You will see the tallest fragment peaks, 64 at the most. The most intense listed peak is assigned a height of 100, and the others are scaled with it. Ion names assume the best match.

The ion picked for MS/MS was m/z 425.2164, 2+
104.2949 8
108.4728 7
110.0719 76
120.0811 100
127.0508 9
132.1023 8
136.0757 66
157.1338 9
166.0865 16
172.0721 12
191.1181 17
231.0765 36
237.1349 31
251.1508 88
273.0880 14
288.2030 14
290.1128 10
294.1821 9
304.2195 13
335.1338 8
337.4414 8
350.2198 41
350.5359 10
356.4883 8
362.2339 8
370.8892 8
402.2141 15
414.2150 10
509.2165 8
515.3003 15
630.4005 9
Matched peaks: [(166.0865, "y1 +F"), (402.2141, "y3 +HV"), (515.3003, "y4 +L"), (172.0721, "b2 +NG"), (335.1338, "b3 +Y"), (237.1349, "int. HV"), (251.1508, "int. LH"), (350.2198, "int. LHV"), (414.2150, "int. YLH"), (110.0719, "immonium H"), (120.0811, "immonium F"), (136.0757, "immonium Y")]
Candidate peptides: {"NGYLHVF": "speculative, 30%"}
Precursor neutral mass: 848.418 Da

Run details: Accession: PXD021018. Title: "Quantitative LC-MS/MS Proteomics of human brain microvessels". Sample origin: Homo sapiens. The sample: material: brain microvessels; extract: tryptic peptides (FASP). Enzyme used for proteolysis: trypsin. Data were collected with HCD fragmentation on Q Exactive HF.